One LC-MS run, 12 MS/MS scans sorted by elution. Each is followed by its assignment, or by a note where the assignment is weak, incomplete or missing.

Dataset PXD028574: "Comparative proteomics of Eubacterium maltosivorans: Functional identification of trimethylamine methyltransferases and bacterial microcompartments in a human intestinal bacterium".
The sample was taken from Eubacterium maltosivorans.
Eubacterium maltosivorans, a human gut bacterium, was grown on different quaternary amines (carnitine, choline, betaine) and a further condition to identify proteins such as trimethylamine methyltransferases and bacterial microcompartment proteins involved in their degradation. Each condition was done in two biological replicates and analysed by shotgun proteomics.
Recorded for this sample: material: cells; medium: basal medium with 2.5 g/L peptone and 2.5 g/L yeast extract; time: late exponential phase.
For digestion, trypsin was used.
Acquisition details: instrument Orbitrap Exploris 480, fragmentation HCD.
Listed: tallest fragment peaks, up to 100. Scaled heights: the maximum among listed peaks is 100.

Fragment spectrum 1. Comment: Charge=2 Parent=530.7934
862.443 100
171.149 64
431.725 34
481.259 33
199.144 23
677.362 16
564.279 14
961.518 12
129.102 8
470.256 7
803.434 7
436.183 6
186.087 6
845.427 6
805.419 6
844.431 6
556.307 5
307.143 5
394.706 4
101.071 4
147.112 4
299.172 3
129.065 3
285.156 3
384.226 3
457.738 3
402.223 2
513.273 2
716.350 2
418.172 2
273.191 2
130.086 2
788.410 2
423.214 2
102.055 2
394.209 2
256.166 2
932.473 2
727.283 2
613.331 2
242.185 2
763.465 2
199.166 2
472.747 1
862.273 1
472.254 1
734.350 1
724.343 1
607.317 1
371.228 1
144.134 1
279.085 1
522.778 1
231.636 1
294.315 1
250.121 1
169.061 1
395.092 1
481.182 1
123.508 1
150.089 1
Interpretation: VVGQIKEGCK (confidence 99%)
Modifications: none
Backbone bonds with an ion: 9 of 9
Protein: Triosephosphate isomerase (tpiA, A0A4P9CB37)
Species: Eubacterium maltosivorans
Fragment matches:
- 862.443: y8
- 171.149: a2
- 431.725: y8++
- 481.259: y9++
- 199.144: b2
- 677.362: y6
- 564.279: y5
- 961.518: y9
- 129.102: y1-H2O
- 436.183: y4
- 186.087: int(GQ)
- 805.419: y7
- 844.431: y8-H2O
- 307.143: y3
- 394.706: y7-NH3++
- 101.071: Q immonium
- 147.112: y1
- 299.172: int(GQI)
- 285.156: int(VGQ)
- 384.226: b4
- 457.738: b9++
- 418.172: y4-H2O
- 130.086: y1-NH3
- 423.214: y8-NH3++
- 102.055: E immonium
- 394.209: y7-H2O++
- 256.166: b3
- 242.185: int(IK)
- 472.747: y9-NH3++
- 472.254: y9-H2O++
- 371.228: int(IKE)
- 250.121: y2

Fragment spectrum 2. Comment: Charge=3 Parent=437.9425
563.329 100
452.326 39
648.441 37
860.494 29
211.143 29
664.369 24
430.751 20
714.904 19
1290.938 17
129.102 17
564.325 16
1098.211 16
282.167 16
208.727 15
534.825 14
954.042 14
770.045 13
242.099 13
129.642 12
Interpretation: KPIIPVTPYKR (confidence 90%)
Modifications: none
Backbone bonds with an ion: 3 of 10
Protein: Oleate hydratase (CPZ25_004205, A0A4V1GLQ0)
Species: Eubacterium maltosivorans
Fragment matches:
- 563.329: y4
- 452.326: b4
- 648.441: b6
- 860.494: y7
- 211.143: int(PI)
- 664.369: y5
- 430.751: y7++
- 282.167: y4++
- 534.825: y9-H2O++

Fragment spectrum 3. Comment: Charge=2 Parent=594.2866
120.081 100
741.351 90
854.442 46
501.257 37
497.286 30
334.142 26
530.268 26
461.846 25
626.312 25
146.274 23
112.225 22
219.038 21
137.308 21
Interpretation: EGFLDEHNVK (confidence 90%)
Modifications: none
Backbone bonds with an ion: 4 of 9
Protein: Carbamoyl phosphate synthase large chain (carB, A0A4V1GM06)
Species: Eubacterium maltosivorans
Fragment matches:
- 120.081: F immonium
- 741.351: y6
- 854.442: y7
- 501.257: y8++
- 497.286: y4
- 334.142: b3

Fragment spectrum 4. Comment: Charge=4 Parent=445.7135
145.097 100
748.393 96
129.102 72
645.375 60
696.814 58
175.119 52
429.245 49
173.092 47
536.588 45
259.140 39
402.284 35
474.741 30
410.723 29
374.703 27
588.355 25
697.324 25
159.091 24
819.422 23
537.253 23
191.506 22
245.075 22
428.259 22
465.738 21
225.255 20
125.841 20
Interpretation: TASKEEADEACGWVRK (confidence 99%)
Modifications: none
Backbone bonds with an ion: 8 of 15
Protein: Triosephosphate isomerase (tpiA, A0A4P9CB37)
Species: Eubacterium maltosivorans
Fragment matches:
- 145.097: a2
- 748.393: y6
- 129.102: y1-H2O
- 645.375: y5
- 696.814: y12++
- 173.092: b2
- 536.588: y14+++
- 402.284: y3
- 474.741: y8++
- 374.703: y6++
- 588.355: y4
- 159.091: W immonium
- 819.422: y7
- 245.075: int(DE)
- 465.738: y8-H2O++

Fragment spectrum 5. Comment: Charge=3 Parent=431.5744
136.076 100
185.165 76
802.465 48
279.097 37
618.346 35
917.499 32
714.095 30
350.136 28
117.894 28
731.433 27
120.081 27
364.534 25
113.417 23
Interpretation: VIYDAIEDVKK (confidence 90%)
Modifications: none
Backbone bonds with an ion: 4 of 10
Protein: Translation initiation factor IF-2 (infB, A0A2A5TGH2)
Species: Eubacterium maltosivorans
Fragment matches:
- 136.076: Y immonium
- 185.165: a2
- 802.465: y7
- 279.097: int(YD)
- 618.346: y5
- 917.499: y8
- 350.136: int(YDA)
- 731.433: y6

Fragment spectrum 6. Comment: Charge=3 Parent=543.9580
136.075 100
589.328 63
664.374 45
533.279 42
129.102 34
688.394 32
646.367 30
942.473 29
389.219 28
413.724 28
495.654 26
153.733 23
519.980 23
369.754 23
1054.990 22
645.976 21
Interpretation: HIQATLYDVTVNAGK (confidence 90%)
Modifications: none
Backbone bonds with an ion: 4 of 14
Protein: Pirin family protein (CPZ25_003805, A0A4P9C558)
Species: Eubacterium maltosivorans
Fragment matches:
- 136.075: Y immonium
- 589.328: y6
- 664.374: b6
- 533.279: b5-H2O
- 129.102: y1-H2O
- 688.394: y7
- 646.367: b6-H2O
- 942.473: b8
- 389.219: y4

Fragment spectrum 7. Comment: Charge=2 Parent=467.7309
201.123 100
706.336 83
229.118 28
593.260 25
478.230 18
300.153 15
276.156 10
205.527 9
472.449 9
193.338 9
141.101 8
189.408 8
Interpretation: DILDAMEK (confidence 99%)
Modifications: none
Backbone bonds with an ion: 4 of 7
Protein: Glycerol kinase (glpK, A0A4P9C9B7)
Species: Eubacterium maltosivorans
Fragment matches:
- 201.123: a2
- 706.336: y6
- 229.118: b2
- 593.260: y5
- 478.230: y4
- 300.153: int(LDA)
- 276.156: y2

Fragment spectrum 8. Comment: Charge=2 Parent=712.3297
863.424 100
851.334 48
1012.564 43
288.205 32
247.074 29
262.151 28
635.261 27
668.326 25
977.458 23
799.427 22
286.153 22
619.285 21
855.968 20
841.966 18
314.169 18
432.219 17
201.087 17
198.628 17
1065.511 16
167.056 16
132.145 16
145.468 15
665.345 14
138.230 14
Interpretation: MDLSNPFSEDIR (confidence 90%)
Modifications: none
Backbone bonds with an ion: 4 of 11
Protein: PRD domain-containing protein (CPZ25_020430, A0A4P9CFL4)
Species: Eubacterium maltosivorans
Fragment matches:
- 863.424: y7
- 288.205: y2
- 247.074: b2
- 977.458: y8
- 432.219: y7++

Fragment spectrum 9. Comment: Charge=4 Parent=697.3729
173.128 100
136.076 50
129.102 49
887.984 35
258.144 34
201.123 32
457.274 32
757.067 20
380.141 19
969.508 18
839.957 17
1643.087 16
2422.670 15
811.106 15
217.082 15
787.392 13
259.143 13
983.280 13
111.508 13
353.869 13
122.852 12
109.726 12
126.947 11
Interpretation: SLGVYSEIYPHDITKAELEALPNVK (confidence 60%)
Fragment matches:
- 173.128: a2
- 136.076: Y immonium
- 129.102: y1-H2O
- 887.984: y16++
- 258.144: b3
- 201.123: b2
- 457.274: y4
- 380.141: int(YSE)
- 969.508: y17++
- 217.082: int(SE)

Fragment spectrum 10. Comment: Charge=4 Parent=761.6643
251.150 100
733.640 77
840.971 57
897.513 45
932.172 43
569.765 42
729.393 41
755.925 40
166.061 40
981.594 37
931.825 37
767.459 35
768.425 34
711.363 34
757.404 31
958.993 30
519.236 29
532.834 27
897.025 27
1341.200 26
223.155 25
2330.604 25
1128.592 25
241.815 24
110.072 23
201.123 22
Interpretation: IHYSQGVDHTILGLIGETQTIDVHKLR (confidence 90%)
Modifications: none
Backbone bonds with an ion: 7 of 26
Protein: 3-deoxy-7-phosphoheptulonate synthase (aroF, A0A4P9C9W5)
Species: Eubacterium maltosivorans
Fragment matches:
- 251.150: b2
- 569.765: b10++
- 981.594: y8
- 931.825: y25+++
- 767.459: y6
- 711.363: b13++
- 757.404: parent-NH3++++
- 958.993: b18-H2O++
- 519.236: b9++
- 897.025: y16++
- 223.155: a2
- 110.072: H immonium

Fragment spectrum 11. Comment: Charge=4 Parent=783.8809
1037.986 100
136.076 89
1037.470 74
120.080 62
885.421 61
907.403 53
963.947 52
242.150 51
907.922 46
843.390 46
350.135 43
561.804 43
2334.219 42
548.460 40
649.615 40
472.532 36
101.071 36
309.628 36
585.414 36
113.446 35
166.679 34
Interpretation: EGYIQIQNIFLETAANEKEHAEM(ox)FYK (confidence 60%)
Fragment matches:
- 136.076: Y immonium
- 1037.470: y17++
- 120.080: F immonium
- 907.403: y15++
- 963.947: y16++
- 350.135: b3
- 101.071: Q immonium

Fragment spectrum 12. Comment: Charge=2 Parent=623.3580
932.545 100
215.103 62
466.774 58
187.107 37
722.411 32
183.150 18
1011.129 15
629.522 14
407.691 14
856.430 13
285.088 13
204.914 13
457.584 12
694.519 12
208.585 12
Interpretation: DVVPLVTDLFK (confidence 90%)
Modifications: none
Backbone bonds with an ion: 3 of 10
Protein: S-ribosylhomocysteine lyase (CPZ25_007310, A0A4P9C6U7)
Species: Eubacterium maltosivorans
Fragment matches:
- 932.545: y8
- 215.103: b2
- 466.774: y8++
- 187.107: a2
- 722.411: y6